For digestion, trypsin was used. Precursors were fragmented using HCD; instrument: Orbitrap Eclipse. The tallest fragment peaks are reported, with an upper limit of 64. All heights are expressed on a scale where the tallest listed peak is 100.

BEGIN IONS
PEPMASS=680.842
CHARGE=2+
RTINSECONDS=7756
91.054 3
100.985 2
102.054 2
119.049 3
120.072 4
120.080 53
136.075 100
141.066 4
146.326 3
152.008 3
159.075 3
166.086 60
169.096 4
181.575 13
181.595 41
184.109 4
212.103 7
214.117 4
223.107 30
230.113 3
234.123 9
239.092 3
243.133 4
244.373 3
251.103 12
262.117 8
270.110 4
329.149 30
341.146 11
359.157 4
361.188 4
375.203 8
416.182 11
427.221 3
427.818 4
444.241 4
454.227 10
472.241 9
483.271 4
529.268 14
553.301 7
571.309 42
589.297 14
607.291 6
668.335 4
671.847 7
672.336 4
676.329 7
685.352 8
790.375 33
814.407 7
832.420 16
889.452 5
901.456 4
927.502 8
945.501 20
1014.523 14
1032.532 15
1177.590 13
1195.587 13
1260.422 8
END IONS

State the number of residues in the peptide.
Number of residues: 12.

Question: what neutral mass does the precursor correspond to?
1359.669 Da [(m/z − 1.00728) × 2].

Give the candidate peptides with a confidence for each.
AGTELVNFLSYF
Estimated confidence: 99%
Other contenders: none in contention

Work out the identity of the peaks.
166.086 = y1 | 329.149 = y2 | 416.182 = y3 | 529.268 = y4 | 676.329 = y5 | 790.375 = y6 | 889.452 = y7 | 230.113 = b3 | 359.157 = b4 | 472.241 = b5 | 571.309 = b6 | 685.352 = b7 | 832.420 = b8 | 945.501 = b9 | 1032.532 = b10 | 1195.587 = b11 | 212.103 = b3-H2O | 341.146 = b4-H2O | 454.227 = b5-H2O | 553.301 = b6-H2O | 668.335 = b7-NH3 | 814.407 = b8-H2O | 927.502 = b9-H2O | 1014.523 = b10-H2O | 1177.590 = b11-H2O | 671.847 = precursor-H2O++ | 672.336 = precursor-NH3++ | 141.066 = internal-GT-H2O | 159.075 = internal-GT | 214.117 = internal-VN | 223.107 = internal-SY-CO | 234.123 = internal-NF-CO | 243.133 = internal-EL | 251.103 = internal-SY | 262.117 = internal-NF | 361.188 = internal-VNF | 375.203 = internal-NFL | 102.054 = immonium E | 120.080 = immonium F | 136.075 = immonium Y

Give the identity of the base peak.
The identity of the m/z 136.075 peak is immonium Y: the immonium ion of tyrosine.